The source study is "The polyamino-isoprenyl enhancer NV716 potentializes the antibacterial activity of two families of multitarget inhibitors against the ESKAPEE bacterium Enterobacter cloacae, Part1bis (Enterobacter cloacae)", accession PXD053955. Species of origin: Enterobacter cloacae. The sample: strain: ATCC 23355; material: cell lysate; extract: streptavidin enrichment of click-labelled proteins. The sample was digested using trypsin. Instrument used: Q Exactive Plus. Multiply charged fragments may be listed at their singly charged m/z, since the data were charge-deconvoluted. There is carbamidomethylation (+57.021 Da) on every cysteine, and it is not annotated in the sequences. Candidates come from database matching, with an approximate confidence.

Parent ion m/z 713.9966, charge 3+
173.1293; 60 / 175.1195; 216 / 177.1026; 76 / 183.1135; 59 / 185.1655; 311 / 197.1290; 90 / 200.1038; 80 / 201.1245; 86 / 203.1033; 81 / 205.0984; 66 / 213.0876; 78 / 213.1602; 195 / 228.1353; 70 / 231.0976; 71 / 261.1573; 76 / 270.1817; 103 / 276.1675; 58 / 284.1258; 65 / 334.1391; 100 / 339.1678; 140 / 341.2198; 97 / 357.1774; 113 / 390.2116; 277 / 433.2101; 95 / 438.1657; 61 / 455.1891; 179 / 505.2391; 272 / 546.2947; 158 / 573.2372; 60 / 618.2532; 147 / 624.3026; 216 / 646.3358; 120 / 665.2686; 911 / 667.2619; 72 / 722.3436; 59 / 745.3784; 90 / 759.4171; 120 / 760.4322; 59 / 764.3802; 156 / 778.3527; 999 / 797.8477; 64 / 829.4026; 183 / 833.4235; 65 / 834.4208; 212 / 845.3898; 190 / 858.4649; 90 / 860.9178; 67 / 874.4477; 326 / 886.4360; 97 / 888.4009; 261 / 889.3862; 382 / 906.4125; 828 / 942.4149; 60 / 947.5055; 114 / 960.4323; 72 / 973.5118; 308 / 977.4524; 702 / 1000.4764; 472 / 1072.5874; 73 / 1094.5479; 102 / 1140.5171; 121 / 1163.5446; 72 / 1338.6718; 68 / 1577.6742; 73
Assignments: 175.12 -> y1 +R; 276.17 -> y2 +T; 390.21 -> y3 +N; 505.24 -> y4 +D; 665.27 -> y5 +C; 778.35 -> y6 +L; 906.41 -> y7 +Q; 977.45 -> y8 +A; 1140.52 -> y9 +Y; 797.85 -> y14^2+; 213.16 -> b2 +IV; 270.18 -> b3 +G; 546.29 -> b5 +FE; 886.44 -> b9; 1000.48 -> b10 +N; 1163.54 -> b11 +Y; 888.40 -> y7-H2O; 889.39 -> y7-NH3; 960.43 -> y8-NH3; 1577.67 -> y14-NH3; 185.17 -> a2; 177.10 -> int(GF-CO); 200.10 -> int(AQ); 205.10 -> int(GF); 213.09 -> int(PD); 284.13 -> int(PDA); 334.14 -> int(GFE); 433.21 -> int(VGFE); 455.19 -> int(PDAGN); 618.25 -> int(PDAGNY)
Putative peptide: IVGFEPDAGNYAQLCDNTR (0.99)
Modified residues: only the fixed ones | Molecular formula: C91H138N26O32S | Monoisotopic mass: 2138.9691 Da | Mass error: -0.5 ppm | Bonds covered: 13 of 18 | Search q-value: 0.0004 | Taxon: Enterobacter cloacae | Neutral mass: 2138.968 Da